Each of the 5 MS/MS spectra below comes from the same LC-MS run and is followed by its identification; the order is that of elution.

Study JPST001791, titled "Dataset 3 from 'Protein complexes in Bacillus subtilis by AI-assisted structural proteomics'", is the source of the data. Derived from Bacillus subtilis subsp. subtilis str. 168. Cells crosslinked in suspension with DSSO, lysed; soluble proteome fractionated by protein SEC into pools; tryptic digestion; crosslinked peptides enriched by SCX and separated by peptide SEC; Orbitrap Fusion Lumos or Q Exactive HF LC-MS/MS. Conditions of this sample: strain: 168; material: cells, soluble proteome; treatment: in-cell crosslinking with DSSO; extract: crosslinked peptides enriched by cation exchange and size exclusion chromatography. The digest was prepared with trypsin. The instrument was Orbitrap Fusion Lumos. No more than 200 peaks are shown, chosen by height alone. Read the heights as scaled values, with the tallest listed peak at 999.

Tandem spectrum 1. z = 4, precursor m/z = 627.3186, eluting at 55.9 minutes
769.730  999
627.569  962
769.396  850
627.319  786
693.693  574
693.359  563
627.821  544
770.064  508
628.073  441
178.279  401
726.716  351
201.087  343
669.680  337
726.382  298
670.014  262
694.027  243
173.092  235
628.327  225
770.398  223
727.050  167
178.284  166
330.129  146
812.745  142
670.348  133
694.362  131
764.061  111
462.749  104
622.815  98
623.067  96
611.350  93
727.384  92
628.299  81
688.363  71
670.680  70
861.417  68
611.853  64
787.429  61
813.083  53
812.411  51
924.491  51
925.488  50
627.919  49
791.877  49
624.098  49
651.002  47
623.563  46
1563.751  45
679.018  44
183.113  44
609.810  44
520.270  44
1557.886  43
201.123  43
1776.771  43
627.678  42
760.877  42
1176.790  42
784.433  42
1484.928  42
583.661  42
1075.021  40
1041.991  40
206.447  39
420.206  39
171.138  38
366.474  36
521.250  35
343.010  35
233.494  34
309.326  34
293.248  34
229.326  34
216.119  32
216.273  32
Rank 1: AEEVAGNDRDLDLALHVEAEAIR, 90%
PTMs: none; Backbone bonds with an ion: 9 of 22
Fragment matches:
a2 173.09
b2 201.09
b3 330.13
y8^2 462.75
y11^2 611.35
y11^2 M+1 611.85
precursor-H2O^4 622.82
precursor-NH3^4 623.07
precursor^4 627.32
precursor^4 M+1 627.57
precursor^4 M+2 627.82
precursor^4 M+3 628.07
y18^3 669.68
y18^3 M+1 670.01
y18^3 M+2 670.35
y18^3 M+3 670.68
y6 688.36
y19^3 693.36
y19^3 M+1 693.69
y19^3 M+2 694.03
y19^3 M+3 694.36
y20^3 726.38
y20^3 M+1 726.72
y20^3 M+2 727.05
y20^3 M+3 727.38
y21^3 769.40
y21^3 M+1 769.73
y21^3 M+2 770.06
y21^3 M+3 770.40
y7 787.43
y22^3 812.41
y22^3 M+1 812.75
y22^3 M+2 813.08
y8 924.49
y8 M+1 925.49

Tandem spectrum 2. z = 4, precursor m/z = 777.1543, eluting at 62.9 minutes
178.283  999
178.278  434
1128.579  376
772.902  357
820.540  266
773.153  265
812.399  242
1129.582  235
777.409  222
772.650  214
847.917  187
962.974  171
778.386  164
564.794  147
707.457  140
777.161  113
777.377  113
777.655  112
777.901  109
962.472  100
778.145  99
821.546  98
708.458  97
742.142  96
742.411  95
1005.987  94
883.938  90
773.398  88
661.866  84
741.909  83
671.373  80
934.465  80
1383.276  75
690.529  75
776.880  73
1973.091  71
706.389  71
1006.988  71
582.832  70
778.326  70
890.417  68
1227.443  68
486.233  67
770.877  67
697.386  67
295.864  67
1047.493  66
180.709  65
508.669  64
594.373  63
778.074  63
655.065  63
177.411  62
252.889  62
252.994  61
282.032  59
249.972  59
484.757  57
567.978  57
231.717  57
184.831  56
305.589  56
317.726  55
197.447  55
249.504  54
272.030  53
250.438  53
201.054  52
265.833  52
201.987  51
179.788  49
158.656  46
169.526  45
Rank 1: QRPVLLIC[+71.0371]TSGTAAANFYPAVVEAHYSR, 90%
Fragment matches:
y10^2 564.79
b10-H2O^2 582.83
b5 594.37
b12-H2O^2 661.87
b13-H2O^2 697.39
b13^2 706.39
b6 707.46
b6 M+1 708.46
b14^2 741.91
b14^2 M+1 742.41
precursor-H2O^4 772.65
precursor-NH3^4 772.90
precursor-NH3^4 M+1 773.15
precursor-NH3^4 M+2 773.40
y14^2 812.40
b7 820.54
b7 M+1 821.55
y15^2 847.92
y18^2 962.47
y18^2 M+1 962.97
y19^2 1005.99
y10 1128.58
y10 M+1 1129.58

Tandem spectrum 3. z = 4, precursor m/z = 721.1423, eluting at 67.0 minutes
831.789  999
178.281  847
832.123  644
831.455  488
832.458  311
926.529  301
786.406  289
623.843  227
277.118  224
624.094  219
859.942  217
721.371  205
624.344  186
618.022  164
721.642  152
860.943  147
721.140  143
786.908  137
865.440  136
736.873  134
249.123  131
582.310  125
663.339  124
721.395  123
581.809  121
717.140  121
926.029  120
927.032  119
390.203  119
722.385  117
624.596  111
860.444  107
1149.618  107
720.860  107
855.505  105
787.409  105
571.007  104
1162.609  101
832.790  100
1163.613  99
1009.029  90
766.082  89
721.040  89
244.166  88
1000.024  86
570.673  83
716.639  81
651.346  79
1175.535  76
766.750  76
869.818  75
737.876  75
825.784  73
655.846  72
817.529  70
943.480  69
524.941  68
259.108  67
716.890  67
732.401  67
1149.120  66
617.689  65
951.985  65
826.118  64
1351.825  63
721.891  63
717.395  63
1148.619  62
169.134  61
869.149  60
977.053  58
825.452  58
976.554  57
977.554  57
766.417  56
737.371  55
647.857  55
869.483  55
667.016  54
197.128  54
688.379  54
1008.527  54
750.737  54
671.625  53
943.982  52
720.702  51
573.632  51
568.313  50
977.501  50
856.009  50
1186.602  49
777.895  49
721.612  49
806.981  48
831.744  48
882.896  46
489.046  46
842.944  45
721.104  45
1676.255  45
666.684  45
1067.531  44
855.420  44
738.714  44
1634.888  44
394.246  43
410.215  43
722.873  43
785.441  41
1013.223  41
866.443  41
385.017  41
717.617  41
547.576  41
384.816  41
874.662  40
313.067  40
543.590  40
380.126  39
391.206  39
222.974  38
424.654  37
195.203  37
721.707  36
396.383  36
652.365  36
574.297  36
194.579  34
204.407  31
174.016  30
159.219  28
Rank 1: EFLPVTDQTPALTLHEGNTPLIHLPK, 90%
PTMs: none; Backbone bonds with an ion: 9 of 25
Fragment matches:
y2 244.17
a2 249.12
b2-H2O 259.11
b2 277.12
b3 390.20
b3 M+1 391.21
b5-H2O 568.31
y17^3 617.69
y23^4 623.84
y23^4 M+1 624.09
y23^4 M+2 624.34
y23^4 M+3 624.60
precursor-H2O^4 716.64
precursor-NH3^4 716.89
precursor-NH3^4 M+1 717.14
precursor-NH3^4 M+2 717.40
precursor^4 721.14
precursor^4 M+1 721.40
precursor^4 M+2 721.64
precursor^4 M+3 721.89
y20^3 732.40
y21^3 766.08
y21^3 M+1 766.42
y21^3 M+2 766.75
y14^2 785.44
y7 817.53
y23^3 831.46
y23^3 M+1 831.79
y23^3 M+2 832.12
y23^3 M+3 832.46
y24^3 869.15
y24^3 M+1 869.48
y24^3 M+2 869.82
y17^2 926.03
y18^2 976.55
y18^2 M+1 977.05
y18^2 M+2 977.55
y21^2 1148.62
y21^2 M+1 1149.12
y21^2 M+2 1149.62

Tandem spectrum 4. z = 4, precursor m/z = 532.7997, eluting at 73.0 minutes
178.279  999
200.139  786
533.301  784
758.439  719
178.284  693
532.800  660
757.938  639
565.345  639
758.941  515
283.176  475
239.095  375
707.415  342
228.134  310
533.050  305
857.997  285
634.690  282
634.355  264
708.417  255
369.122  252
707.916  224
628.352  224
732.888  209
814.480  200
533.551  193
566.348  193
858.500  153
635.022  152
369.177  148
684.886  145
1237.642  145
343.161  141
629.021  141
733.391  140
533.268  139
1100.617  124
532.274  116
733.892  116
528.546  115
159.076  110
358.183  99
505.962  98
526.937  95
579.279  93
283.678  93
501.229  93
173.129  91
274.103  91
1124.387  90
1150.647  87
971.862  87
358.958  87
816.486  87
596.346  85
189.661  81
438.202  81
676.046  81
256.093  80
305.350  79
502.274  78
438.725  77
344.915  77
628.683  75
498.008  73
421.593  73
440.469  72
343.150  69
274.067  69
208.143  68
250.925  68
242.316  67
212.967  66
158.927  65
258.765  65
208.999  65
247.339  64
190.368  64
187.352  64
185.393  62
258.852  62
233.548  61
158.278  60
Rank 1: NLDASITSIIHEIGVPAHIK, 90%
PTMs: none; Backbone bonds with an ion: 9 of 19
Fragment matches:
internal AS 159.08
a2 200.14
b2 228.13
internal DAS-H2O 256.09
internal DAS 274.10
y5^2 283.18
y5^2 M+1 283.68
b3 343.16
b5 501.23
precursor-NH3^4 528.55
precursor^4 532.80
precursor^4 M+1 533.05
y5 565.35
y5 M+1 566.35
y18^3 634.36
y18^3 M+1 634.69
y18^3 M+2 635.02
y13^2 707.42
y13^2 M+1 707.92
y13^2 M+2 708.42
b14^2 732.89
b14^2 M+1 733.39
b14^2 M+2 733.89
y14^2 757.94
y14^2 M+1 758.44
y14^2 M+2 758.94
y15^2 814.48
y16^2 858.00
y16^2 M+1 858.50
y10 1100.62

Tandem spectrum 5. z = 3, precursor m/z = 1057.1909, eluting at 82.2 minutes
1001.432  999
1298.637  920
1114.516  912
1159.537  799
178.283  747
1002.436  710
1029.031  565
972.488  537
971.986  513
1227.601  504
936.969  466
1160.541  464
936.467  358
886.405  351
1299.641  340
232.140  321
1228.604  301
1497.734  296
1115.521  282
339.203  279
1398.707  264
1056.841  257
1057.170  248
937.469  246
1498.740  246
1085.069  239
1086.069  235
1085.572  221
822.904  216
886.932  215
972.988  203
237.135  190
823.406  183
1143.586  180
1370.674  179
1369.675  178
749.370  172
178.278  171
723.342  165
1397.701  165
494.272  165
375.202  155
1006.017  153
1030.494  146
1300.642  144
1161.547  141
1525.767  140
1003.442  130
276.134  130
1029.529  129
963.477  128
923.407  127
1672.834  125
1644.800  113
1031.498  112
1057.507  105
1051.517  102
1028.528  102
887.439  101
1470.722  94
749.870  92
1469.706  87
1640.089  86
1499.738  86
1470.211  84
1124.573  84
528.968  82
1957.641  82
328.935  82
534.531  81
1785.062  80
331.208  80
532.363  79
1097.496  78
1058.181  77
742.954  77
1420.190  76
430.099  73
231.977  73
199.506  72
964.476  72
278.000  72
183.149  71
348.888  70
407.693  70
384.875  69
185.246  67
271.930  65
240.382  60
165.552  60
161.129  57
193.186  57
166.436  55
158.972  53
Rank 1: HVPAPVDNAEEPLQFQVALLDYNDYVGR, 99%
PTMs: none; Backbone bonds with an ion: 16 of 27
Fragment matches:
y2 232.14
b2 237.14
internal QF 276.13
y3 331.21
internal PLQ 339.20
internal FQV 375.20
y4 494.27
y6 723.34
b14^2 749.37
b14^2 M+1 749.87
b15^2 822.90
b15^2 M+1 823.41
y7 886.41
b16^2 886.93
b16^2 M+1 887.44
b17^2 936.47
b17^2 M+1 936.97
b17^2 M+2 937.47
b18-NH3^2 963.48
b18^2 971.99
b18^2 M+1 972.49
b18^2 M+2 972.99
y8 1001.43
y8 M+1 1002.44
y8 M+2 1003.44
y17^2 1006.02
b19^2 1028.53
b10 1030.49
b10 M+1 1031.50
precursor-NH3^3 1051.52
b20^2 1085.07
b20^2 M+1 1085.57
b20^2 M+2 1086.07
y9-NH3 1097.50
y9 1114.52
y9 M+1 1115.52
b11 1159.54
b11 M+1 1160.54
b11 M+2 1161.55
y10 1227.60
y10 M+1 1228.60
y11 1298.64
y11 M+1 1299.64
y11 M+2 1300.64
b13 1369.68
b13 M+1 1370.67
y12 1397.70
y12 M+1 1398.71
b25^2 1420.19
b26^2 1469.71
b26^2 M+1 1470.21
b26^2 M+2 1470.72
b14 1497.73
b14 M+1 1498.74
b14 M+2 1499.74
y13 1525.77
b15 1644.80
y14 1672.83